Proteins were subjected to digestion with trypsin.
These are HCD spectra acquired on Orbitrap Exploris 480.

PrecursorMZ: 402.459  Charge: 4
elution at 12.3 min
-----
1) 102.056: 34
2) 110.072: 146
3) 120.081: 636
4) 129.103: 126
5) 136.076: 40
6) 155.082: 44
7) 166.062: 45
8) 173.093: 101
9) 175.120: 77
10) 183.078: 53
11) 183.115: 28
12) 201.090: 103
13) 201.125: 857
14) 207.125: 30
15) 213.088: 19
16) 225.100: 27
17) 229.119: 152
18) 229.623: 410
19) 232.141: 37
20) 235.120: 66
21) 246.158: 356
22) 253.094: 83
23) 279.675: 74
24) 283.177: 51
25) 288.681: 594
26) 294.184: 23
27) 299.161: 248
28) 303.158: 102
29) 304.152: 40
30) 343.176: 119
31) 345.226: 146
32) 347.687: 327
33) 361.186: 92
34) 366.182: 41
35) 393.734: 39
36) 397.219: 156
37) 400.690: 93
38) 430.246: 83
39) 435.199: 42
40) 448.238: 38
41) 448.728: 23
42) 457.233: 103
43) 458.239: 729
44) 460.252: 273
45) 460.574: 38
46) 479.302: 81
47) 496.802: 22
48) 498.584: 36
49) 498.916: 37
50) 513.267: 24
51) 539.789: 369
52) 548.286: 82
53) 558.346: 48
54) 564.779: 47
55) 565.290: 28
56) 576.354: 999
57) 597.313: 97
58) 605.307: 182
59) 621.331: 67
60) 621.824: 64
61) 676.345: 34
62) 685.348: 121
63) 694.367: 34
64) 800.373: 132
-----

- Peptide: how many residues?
  A total of 13 residues.

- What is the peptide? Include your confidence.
  IDHLYRDPHDIGR
Confidence: 0.99

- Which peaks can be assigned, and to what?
  175.120 = y1+, 232.141 = y2+, 345.226 = y3+, 460.252 = y4+, 597.313 = y5+, 299.161 = y5++, 694.367 = y6+, 347.687 = y6++, 564.779 = y9++, 621.331 = y10++, 498.584 = y12+++, 229.119 = b2+, 366.182 = b3+, 457.233 = b7++, 201.125 = a2+, 435.199 = int YRD, 548.286 = int LYRD, 110.072 = imm H, 136.076 = imm Y, 498.916 = y12+++ iso1
Likely also present: EAFPDAR (2+, m/z 403.20): 201.090 = b2+, 246.158 = y2+, 361.186 = y3+, 458.239 = y4+, 605.307 = y5+, 676.345 = y6+